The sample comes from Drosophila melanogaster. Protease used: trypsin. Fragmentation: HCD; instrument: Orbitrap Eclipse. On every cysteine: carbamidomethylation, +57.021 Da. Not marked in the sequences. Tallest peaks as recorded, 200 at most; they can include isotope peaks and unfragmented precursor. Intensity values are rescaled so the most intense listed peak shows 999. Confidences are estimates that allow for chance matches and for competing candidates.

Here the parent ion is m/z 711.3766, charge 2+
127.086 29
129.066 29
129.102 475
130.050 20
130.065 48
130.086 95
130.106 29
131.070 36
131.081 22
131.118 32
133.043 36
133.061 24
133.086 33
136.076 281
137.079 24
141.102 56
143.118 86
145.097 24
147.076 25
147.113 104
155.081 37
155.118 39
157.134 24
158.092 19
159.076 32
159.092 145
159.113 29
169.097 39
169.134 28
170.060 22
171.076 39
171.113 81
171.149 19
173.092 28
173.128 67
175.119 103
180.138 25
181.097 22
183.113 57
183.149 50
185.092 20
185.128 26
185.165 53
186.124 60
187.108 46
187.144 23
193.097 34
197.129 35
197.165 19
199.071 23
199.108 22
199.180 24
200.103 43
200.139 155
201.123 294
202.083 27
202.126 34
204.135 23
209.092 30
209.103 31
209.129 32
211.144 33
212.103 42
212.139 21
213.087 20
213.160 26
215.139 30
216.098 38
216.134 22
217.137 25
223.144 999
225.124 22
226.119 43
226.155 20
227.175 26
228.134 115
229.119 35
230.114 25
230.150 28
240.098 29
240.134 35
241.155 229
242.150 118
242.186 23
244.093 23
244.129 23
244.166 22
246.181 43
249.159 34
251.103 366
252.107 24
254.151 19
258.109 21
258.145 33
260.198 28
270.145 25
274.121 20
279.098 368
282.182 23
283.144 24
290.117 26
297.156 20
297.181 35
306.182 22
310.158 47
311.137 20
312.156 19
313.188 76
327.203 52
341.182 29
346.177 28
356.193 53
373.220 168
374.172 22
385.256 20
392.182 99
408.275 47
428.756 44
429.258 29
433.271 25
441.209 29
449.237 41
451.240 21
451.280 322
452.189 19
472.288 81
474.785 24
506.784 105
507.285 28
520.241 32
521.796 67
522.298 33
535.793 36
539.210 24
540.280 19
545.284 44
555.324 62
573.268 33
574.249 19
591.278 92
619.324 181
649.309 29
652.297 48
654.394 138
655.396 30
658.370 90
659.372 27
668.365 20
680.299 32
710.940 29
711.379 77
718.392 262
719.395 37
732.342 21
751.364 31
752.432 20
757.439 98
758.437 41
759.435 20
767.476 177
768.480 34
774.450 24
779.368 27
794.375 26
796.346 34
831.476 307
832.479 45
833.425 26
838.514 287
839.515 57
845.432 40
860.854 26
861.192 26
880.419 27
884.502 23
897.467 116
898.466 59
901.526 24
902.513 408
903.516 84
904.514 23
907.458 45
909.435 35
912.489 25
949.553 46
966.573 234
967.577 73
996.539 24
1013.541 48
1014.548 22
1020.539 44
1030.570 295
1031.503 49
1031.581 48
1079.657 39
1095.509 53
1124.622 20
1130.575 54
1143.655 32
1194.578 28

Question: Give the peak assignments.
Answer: 175.119 y1 +R, 373.220 y3 +PT, 472.288 y4 +V, 619.324 y5 +M(ox), 718.392 y6 +V, 831.476 y7 +L, 902.513 y8 +A, 1030.570 y9 +Q, 1143.655 y10 +I, 279.098 b2 +DY, 392.182 b3 +I, 520.241 b4 +Q, 591.278 b5 +A, 158.092 y1-NH3, 356.193 y3-NH3, 555.324 y5-CH4SO, 654.394 y6-CH4SO, 767.476 y7-CH4SO, 838.514 y8-CH4SO, 884.502 y8-H2O, 966.573 y9-CH4SO, 1013.541 y9-NH3, 506.784 y9-H2O²⁺, 1079.657 y10-CH4SO, 374.172 b3-H2O, 573.268 b5-H2O, 574.249 b5-NH3, 251.103 a2, 711.379 precursor²⁺, 313.188 internal IQA, 346.177 internal VM(ox)V, 136.076 Imm-Y, 137.079 Imm-Y M+1, 252.107 a2 M+1, 507.285 y9-H2O²⁺ M+1, 655.396 y6-CH4SO M+1, 719.395 y6 M+1, 768.480 y7-CH4SO M+1, 832.479 y7 M+1, 839.515 y8-CH4SO M+1, 903.516 y8 M+1, 904.514 y8 M+2, 967.577 y9-CH4SO M+1, 1014.548 y9-NH3 M+1, 1031.581 y9 M+1

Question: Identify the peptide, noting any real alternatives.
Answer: DYIQALVM(ox)VPTR - 99%

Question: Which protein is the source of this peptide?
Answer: ATP-dependent RNA helicase me31b (me31B, P23128), residues 125 to 136.

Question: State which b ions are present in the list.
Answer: b2, b3, b4 and b5.

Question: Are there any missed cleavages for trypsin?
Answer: None present.

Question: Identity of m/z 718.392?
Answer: Ion: y6. m/z: 718.392. Corresponds to the last 6 residues (VMVPTR), charge 1+.